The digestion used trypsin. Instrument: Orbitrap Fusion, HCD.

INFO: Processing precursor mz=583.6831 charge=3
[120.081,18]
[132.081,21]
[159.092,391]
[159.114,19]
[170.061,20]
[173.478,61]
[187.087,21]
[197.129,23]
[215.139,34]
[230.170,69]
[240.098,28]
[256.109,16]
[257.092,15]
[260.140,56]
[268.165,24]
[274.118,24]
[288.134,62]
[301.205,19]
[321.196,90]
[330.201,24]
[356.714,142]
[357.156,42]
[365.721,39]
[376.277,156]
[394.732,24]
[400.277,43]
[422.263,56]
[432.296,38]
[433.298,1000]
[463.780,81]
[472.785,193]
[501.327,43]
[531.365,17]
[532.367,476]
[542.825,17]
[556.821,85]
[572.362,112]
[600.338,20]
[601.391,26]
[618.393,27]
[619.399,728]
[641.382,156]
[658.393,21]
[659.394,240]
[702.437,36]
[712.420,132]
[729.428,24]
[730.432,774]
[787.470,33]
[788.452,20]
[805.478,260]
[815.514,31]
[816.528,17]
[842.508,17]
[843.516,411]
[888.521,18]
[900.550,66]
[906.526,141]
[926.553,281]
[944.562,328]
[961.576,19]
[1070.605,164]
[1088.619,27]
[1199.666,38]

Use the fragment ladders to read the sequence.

The neutral mass calculated from the precursor m/z 583.6831 and charge 3+ is 1748.027 Da.

y ions in order from the C-terminus, measured from water plus a proton (19.018):
y1 376.277: +357.259 = K(+229.16)
y2 433.298: +57.021 = G
y3 532.367: +99.069 = V
y4 619.399: +87.032 = S
y5 805.478: +186.079 = W
y6 906.526: +101.048 = T
Final y -> MH+: 842.51 = unidentified residues

The b-ion series, read from the N-terminus, with a start of 1.007 (one proton):
b1 301.205: +300.198 = A with the terminal +229.16
b2 400.277: +99.072 = V
b3 501.327: +101.050 = T
b4 572.362: +71.035 = A
b5 659.394: +87.032 = S
b6 730.432: +71.038 = A
b7 843.516: +113.084 = L/I
b8 944.562: +101.046 = T

Assigned peptide (tmt)-AVTASAITWSVGK(tmt), theoretical mass 1748.024 Da. These steps cannot tell L from I.

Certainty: 0.99
Matched peaks:
* 159.09 = imm(W)
* 197.13 = int. IT-18
* 215.14 = int. IT
* 230.17 = cleaved tag
* 256.11 = int. WS-18
* 260.14 = int. TW-28
* 274.12 = int. WS
* 288.13 = int. TW
* 301.21 = b1
* 376.28 = y1
* 394.73 = y5-17^2
* 400.28 = b2
* 433.30 = y2
* 501.33 = b3
* 532.37 = y3
* 572.36 = b4
* 601.39 = y4-18
* 619.40 = y4
* 641.38 = b5-18
* 659.39 = b5
* 702.44 = a6
* 712.42 = b6-18
* 730.43 = b6
* 787.47 = y5-18
* 788.45 = y5-17
* 805.48 = y5
* 843.52 = b7
* 888.52 = y6-18
* 906.53 = y6
* 926.55 = b8-18
* 944.56 = b8
* 1199.67 = b10-18